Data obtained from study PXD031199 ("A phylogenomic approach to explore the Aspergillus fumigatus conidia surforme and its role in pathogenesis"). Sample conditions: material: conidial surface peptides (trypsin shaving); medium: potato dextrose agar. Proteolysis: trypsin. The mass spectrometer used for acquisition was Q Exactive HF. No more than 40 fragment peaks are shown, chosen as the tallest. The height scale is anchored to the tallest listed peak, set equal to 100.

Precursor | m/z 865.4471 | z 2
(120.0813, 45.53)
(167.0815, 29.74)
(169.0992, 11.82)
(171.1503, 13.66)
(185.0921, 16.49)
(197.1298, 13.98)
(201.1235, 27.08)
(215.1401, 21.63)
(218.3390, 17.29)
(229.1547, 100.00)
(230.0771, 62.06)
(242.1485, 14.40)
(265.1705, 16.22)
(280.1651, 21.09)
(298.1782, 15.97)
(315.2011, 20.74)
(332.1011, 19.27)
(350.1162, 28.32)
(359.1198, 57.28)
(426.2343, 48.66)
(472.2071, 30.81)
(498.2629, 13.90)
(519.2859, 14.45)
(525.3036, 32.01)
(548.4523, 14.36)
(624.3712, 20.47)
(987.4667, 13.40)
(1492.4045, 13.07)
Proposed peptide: NDELSSIDLPSLQVVT, 80%; or anything else, 20%
Labelled peaks: 201.1235 = y2-H2O+, 230.0771 = b2+, 280.1651 = int. LPS-H2O, 298.1782 = int. LPS, 359.1198 = b3+, 426.2343 = int. PSLQ, 472.2071 = b4+, 525.3036 = int. PSLQV, 624.3712 = int. PSLQVV, 987.4667 = b9+